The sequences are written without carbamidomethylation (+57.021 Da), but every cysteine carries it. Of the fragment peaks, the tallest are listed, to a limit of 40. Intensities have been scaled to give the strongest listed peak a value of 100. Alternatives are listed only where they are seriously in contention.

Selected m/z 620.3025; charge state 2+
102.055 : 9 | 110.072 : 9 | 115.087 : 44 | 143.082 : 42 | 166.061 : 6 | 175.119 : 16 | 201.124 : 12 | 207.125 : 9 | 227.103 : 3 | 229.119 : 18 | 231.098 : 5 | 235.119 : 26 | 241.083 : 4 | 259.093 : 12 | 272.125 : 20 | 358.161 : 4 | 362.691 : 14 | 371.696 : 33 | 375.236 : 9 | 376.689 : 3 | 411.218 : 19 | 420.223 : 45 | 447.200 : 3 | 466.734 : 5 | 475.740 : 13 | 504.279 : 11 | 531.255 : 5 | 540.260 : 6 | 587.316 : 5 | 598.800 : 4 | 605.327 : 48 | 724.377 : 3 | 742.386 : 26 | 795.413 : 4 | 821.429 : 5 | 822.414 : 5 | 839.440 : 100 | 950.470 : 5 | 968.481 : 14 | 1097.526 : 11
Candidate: [Carbamyl]-VEEPHTETVR
How sure: 0.99
Formula: C51H82N16O20; Precursor error: +1.1 ppm; Matched intensity: 92%; Protein match: Alpha-2-macroglobulin (A2M, P01023); Residues the ladder does not order: T8-V9
Peak assignments: imm E 102.055 | imm H 110.072 | a1 115.087 | b1 143.082 | y1 175.119 | internal TV 201.124 | internal PH-CO 207.125 | internal EP 227.103 | internal TE 231.098 | internal PH 235.119 | internal EE-H2O 241.083 | internal EE 259.093 | b2 272.125 | y6-H2O++ 362.691 | y6++ 371.696 | y3 375.236 | y7-H2O++ 411.218 | y7++ 420.223 | y8-H2O++ 475.740 | y4 504.279 | y9-H2O++ 540.260 | y5-H2O 587.316 | y5 605.327 | y6-H2O 724.377 | y6 742.386 | y7-H2O 821.429 | y7-NH3 822.414 | y7 839.440 | y8-H2O 950.470 | y8 968.481 | y9 1097.526

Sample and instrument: Taxon: Homo sapiens. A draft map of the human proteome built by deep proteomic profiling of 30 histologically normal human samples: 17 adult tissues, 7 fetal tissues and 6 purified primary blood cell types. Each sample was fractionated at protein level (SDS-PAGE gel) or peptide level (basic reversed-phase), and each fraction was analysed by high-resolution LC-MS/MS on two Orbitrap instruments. Sample conditions: clinical group: histologically normal; time: adult; material: adrenal gland; extract: basic reversed-phase peptide fractionation; method: basic reversed-phase fractionation, LTQ Orbitrap Velos; fraction: 33. The technique used to fragment the peptides was HCD.